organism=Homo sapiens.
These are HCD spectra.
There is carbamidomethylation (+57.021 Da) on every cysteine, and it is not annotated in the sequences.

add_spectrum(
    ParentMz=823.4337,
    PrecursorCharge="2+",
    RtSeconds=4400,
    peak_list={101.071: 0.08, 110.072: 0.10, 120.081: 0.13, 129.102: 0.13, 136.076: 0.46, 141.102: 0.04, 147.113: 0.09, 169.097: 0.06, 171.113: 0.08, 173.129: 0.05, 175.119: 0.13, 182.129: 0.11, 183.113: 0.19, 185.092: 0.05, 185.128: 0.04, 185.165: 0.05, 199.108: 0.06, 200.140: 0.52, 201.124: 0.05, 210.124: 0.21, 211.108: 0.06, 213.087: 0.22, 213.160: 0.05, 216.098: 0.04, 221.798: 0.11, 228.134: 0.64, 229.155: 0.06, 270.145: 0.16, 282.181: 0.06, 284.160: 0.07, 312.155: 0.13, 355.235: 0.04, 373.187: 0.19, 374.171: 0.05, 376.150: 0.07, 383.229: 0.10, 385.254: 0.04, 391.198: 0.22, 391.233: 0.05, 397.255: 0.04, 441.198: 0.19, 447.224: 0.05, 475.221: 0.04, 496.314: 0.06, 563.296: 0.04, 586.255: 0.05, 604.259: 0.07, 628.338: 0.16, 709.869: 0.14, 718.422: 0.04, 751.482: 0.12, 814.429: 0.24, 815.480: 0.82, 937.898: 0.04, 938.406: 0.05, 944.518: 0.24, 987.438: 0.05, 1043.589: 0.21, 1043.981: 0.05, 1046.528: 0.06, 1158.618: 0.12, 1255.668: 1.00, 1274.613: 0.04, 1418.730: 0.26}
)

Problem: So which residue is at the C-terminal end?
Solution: Leucine or isoleucine, i.e. L/I.

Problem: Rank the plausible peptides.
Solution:
1. QVYPDVEPGYLRPL | secure

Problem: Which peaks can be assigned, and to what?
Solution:
  101.071 a1
  136.076 imm. Y
  185.092 internal PD-CO
  200.140 a2
  210.124 b2-H2O
  211.108 b2-NH3
  213.087 internal PD
  228.134 b2
  229.155 y2
  312.155 internal PDV
  373.187 b3-H2O
  374.171 b3-NH3
  376.150 internal YPD
  385.254 y3
  391.198 b3
  441.198 internal PDVE
  475.221 internal VYPD
  586.255 b5-NH3
  628.338 y11^2
  709.869 y12^2
  718.422 y6
  814.429 prec-H2O^2
  815.480 y7
  944.518 y8
  1043.589 y9
  1158.618 y10
  1255.668 y11
  1418.730 y12

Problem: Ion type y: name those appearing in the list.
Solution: y2, y3, y6, y7, y8, y9, y10, y11 and y12.